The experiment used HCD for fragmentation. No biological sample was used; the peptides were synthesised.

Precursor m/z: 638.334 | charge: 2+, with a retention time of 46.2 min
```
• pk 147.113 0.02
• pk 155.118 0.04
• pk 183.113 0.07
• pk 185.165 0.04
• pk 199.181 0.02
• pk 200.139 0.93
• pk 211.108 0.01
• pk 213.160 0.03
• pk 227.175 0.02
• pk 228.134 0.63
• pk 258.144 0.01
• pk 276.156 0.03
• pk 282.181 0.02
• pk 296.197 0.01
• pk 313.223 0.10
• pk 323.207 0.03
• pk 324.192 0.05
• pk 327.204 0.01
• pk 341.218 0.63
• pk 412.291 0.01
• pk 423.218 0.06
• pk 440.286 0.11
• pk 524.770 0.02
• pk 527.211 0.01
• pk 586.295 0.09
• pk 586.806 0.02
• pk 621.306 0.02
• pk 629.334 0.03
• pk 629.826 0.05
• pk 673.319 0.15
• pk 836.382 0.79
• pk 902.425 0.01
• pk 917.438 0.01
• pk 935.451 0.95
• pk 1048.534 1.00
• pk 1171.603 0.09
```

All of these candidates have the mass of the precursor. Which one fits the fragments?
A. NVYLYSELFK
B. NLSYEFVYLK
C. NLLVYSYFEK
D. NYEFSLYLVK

The answer is NLLVYSYFEK, option C. Per candidate, the matched b and y ions number 1 for A, 4 for B, 10 for C and 1 for D.

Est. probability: 99%
Peak annotations: 147.11 [y1], 185.17 [internal-LV-CO], 199.18 [internal-LL-CO], 200.14 [a2], 211.11 [b2-NH3], 213.16 [internal-LV], 227.18 [internal-LL], 228.13 [b2], 258.14 [y2-H2O], 276.16 [y2], 313.22 [a3], 323.21 [b3-H2O], 324.19 [b3-NH3], 341.22 [b3], 412.29 [a4], 440.29 [b4], 524.77 [y8++], 527.21 [internal-SYFE], 629.33 [precursor-H2O++], 629.83 [precursor-NH3++], 673.32 [y5], 836.38 [y6], 917.44 [y7-H2O], 935.45 [y7], 1048.53 [y8]